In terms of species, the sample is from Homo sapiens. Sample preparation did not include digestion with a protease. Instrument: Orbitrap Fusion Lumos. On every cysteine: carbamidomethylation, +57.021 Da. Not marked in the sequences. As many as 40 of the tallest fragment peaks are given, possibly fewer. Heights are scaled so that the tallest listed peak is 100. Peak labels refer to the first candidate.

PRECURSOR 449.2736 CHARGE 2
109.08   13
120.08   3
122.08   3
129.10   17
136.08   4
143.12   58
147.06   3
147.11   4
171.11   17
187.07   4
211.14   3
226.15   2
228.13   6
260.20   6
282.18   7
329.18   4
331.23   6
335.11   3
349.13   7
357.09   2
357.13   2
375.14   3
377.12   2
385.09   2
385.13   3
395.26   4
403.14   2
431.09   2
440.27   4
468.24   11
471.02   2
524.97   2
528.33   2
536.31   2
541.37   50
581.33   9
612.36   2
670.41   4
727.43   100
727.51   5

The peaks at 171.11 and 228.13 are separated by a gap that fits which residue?
The match is glycine (G): gap 57.02, residue mass 57.02.

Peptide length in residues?
Its length is 9 residues.

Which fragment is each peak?
147.11: y1
260.20: y2
331.23: y3
541.37: y5
670.41: y6
727.43: y7
171.11: b2
228.13: b3
129.10: y1-H2O
143.12: a2
440.27: precursor-H2O++
187.07: int(GE)
211.14: int(PL)
282.18: int(PLA)
395.26: int(PLAL)

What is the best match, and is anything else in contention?
1) GLGEPLALK, 0.99

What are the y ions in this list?
y1, y2, y3, y5, y6 and y7.

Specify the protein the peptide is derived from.
Nurim (NRM, Q8IXM6), residues 176 to 184.

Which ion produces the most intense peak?
The ion y7 gives the peak at m/z 727.43; it corresponds to the last 7 residues (GEPLALK), charge 1+.